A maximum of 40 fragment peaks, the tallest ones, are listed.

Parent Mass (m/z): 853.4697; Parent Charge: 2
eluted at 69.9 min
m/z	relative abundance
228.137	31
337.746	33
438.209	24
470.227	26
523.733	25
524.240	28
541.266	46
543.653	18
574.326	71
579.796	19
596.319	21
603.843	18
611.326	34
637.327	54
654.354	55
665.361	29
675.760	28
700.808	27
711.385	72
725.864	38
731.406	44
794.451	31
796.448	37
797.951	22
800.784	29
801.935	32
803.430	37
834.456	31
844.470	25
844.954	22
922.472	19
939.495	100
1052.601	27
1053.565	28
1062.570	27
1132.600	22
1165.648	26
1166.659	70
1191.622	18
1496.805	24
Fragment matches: 574.326 -> y6, 711.385 -> y7, 939.495 -> y9, 1052.601 -> y10, 1165.648 -> y11, 796.448 -> y15++, 228.137 -> b2, 470.227 -> b4, 541.266 -> b5, 654.354 -> b6, 1132.600 -> b10, 922.472 -> y9-NH3, 731.406 -> y14-NH3++, 524.240 -> b5-NH3, 637.327 -> b6-NH3, 844.470 -> precursor-H2O++, 844.954 -> precursor-NH3++
Candidate: NLNQALLDLHGLASAR, 0.99
Theoretical neutral mass: 1704.9271 Da; Intensity explained: 52%; Order taken from the database: N3-Q4, D8-L9, G11-R16

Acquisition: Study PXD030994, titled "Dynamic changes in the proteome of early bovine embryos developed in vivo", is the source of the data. Biological source: Bos taurus. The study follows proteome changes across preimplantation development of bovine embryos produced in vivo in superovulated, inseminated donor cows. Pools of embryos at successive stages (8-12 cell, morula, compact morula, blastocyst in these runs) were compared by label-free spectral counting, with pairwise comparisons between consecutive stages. Protease for the digest: trypsin. Note that the instrument was timsTOF Pro.